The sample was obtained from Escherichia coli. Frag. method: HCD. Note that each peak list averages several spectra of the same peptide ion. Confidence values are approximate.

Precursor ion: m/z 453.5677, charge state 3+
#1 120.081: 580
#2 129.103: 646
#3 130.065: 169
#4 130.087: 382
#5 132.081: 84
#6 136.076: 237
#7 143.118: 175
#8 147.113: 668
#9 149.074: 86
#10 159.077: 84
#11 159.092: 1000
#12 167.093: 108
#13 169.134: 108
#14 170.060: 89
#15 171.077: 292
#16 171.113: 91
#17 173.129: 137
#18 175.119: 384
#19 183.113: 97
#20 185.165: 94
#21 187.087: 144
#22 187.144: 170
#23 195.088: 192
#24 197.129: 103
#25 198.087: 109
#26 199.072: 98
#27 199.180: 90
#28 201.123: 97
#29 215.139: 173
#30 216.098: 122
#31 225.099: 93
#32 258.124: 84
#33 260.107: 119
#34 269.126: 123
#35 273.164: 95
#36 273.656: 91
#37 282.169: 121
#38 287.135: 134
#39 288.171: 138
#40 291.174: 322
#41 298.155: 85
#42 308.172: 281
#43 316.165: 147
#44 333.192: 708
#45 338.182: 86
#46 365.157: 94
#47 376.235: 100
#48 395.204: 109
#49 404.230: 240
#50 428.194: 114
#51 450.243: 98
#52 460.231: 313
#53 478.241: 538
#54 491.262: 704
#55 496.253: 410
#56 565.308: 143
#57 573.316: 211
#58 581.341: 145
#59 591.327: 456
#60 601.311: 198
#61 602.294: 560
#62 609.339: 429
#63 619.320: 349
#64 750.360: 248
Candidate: LGHSTIMQSAWK
P(correct): 99%
Theoretical neutral mass: 1357.6813 Da
Intensity explained: 68%
Bonds covered: 10 of 11
Protein: Carbonic anhydrase 2 (can, P61517)
Taxon: Escherichia coli
Stretches of unproven order: L1-G2
Peak annotations: 129.103 -> y1-H2O | 130.087 -> y1-NH3 | 143.118 -> a2 | 147.113 -> y1 | 159.077 -> int. SA | 159.092 -> W immonium | 167.093 -> int. GH-CO | 171.113 -> b2 | 187.144 -> int. TI-CO | 195.088 -> int. GH | 197.129 -> int. TI-H2O | 198.087 -> int. QS-H2O | 215.139 -> int. TI | 216.098 -> int. QS | 225.099 -> int. HS | 258.124 -> int. AW | 260.107 -> int. MQ | 269.126 -> int. QSA-H2O | 287.135 -> int. QSA | 308.172 -> b3 | 316.165 -> y2-NH3 | 333.192 -> y2 | 395.204 -> b4 | 404.230 -> y3 | 478.241 -> b9^2 | 491.262 -> y4 | 496.253 -> b5 | 581.341 -> a6 | 591.327 -> b6-H2O | 601.311 -> y5-H2O | 602.294 -> y5-NH3 | 609.339 -> b6 | 619.320 -> y5 | 750.360 -> y6